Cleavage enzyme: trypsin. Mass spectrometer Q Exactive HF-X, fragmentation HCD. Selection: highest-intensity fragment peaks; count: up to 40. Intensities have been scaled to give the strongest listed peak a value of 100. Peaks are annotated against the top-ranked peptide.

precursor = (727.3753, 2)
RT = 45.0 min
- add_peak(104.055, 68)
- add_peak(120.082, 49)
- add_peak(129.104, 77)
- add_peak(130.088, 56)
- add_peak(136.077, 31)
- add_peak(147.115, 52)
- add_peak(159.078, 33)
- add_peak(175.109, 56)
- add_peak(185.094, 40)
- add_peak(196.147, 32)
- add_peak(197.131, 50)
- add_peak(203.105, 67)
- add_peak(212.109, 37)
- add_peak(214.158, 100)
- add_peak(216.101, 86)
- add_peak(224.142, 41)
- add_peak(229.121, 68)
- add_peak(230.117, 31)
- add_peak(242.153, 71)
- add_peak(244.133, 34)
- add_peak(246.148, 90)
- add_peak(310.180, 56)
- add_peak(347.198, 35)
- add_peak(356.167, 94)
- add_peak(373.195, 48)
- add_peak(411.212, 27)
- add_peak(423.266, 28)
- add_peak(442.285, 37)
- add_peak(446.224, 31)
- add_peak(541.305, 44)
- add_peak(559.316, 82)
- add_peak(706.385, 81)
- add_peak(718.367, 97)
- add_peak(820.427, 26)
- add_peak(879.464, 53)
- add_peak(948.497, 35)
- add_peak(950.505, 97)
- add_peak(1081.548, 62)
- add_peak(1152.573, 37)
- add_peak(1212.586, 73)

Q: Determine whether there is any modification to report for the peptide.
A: No modifications to list.

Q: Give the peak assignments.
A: y1 147.115; y2 310.180; y3 423.266; y7 879.464; y8 950.505; y9 1081.548; y10 1212.586; b2 242.153; b3 373.195; y1-H2O 129.104; y1-NH3 130.088; b2-H2O 224.142; b3-NH3 356.167; a2 214.158; precursor-H2O++ 718.367; imm M 104.055; imm Y 136.077

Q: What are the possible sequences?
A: QLMMAEQQALYK
Match probability: 0.99
Another precursor seems to contribute: TTDKLFNQGTTNL (2+), giving b2 203.105; y2 246.148; y3 347.198; b5 559.316; b6 706.385; b7 820.427